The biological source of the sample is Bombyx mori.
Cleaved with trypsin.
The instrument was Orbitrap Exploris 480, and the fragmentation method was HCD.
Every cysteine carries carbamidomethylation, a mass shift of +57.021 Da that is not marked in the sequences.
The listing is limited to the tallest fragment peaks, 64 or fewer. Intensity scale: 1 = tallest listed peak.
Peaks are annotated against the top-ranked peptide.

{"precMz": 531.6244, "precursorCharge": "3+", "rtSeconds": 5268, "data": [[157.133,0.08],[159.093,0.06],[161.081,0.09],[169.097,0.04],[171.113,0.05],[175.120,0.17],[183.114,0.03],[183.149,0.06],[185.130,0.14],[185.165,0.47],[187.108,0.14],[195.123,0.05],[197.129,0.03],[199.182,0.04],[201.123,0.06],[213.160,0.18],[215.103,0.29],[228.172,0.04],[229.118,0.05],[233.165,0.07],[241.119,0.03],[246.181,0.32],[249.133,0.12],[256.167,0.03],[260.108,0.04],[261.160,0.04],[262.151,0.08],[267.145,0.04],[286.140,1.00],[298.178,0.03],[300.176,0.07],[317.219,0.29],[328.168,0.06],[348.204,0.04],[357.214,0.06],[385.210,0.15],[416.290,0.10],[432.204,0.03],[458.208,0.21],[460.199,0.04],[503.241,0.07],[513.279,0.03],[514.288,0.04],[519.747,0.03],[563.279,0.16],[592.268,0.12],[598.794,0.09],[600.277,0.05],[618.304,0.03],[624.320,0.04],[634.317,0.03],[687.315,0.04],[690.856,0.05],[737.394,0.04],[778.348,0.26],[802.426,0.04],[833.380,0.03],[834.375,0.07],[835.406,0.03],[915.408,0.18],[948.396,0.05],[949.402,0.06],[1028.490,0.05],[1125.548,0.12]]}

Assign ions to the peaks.
175.12 -> y1, 262.15 -> y2, 592.27 -> y5, 778.35 -> y6, 915.41 -> y7, 458.21 -> y7++, 1028.49 -> y8, 1125.55 -> y9, 563.28 -> y9++, 598.79 -> y10++, 634.32 -> y11++, 690.86 -> y12++, 213.16 -> b2, 185.17 -> a2, 256.17 -> int. LAA, 348.20 -> int. PLH, 159.09 -> imm W

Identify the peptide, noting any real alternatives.
* LVLAAPLHWSNESR: very strong, 99%
Likely interfering peptide: IDFSYFDR [z=2] - 229.12 -> b2, 600.28 -> y4, 687.32 -> y5, 834.38 -> y6, 949.40 -> y7